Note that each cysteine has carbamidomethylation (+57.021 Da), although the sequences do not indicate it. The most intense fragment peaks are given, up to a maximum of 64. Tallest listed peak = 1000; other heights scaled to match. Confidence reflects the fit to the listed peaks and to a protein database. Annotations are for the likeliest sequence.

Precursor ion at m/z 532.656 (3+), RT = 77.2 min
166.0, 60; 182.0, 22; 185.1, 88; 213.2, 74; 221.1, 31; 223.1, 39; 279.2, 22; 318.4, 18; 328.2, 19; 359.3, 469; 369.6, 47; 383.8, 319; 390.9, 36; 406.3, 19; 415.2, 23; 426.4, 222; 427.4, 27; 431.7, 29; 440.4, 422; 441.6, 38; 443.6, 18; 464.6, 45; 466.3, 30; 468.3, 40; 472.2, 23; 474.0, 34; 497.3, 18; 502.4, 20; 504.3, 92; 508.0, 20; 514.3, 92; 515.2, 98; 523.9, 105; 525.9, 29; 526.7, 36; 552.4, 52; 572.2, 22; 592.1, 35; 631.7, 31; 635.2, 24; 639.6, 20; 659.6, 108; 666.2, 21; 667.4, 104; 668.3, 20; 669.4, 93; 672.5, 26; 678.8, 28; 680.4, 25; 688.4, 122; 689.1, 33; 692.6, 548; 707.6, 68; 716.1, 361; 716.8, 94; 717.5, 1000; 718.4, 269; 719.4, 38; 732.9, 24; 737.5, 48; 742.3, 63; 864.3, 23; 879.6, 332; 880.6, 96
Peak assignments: 166.0: y1; 279.2: y2; 717.5: y6; 359.3: y6(2+); 514.3: y9(2+); 692.6: y13(2+); 213.2: b2; 328.2: b3; 669.4: b7; 383.8: b8(2+); 879.6: b9; 440.4: b9(2+); 659.6: b13(2+); 716.1: b14(2+); 552.4: b6-18; 185.1: a2; 718.4: y6 13C; 880.6: b9 13C
Hits: {"LVDGKGVPIPNKVIF": "99%"}
PTMs: none
Elemental formula: C76H126N18O19
Cleavages seen: 8 of 14
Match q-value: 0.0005
Protein's organism: Homo sapiens
Peptide ends: one end was not made by the enzyme

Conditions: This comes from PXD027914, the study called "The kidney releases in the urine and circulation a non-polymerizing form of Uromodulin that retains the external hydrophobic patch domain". The sample material stems from Homo sapiens. Conditions of this sample: method: Orbitrap Fusion Lumos, chymotrypsin digest, CID. Enzyme used for proteolysis: chymotrypsin. Fragmentation = CID. Fragment m/z values are accurate only to about 0.5.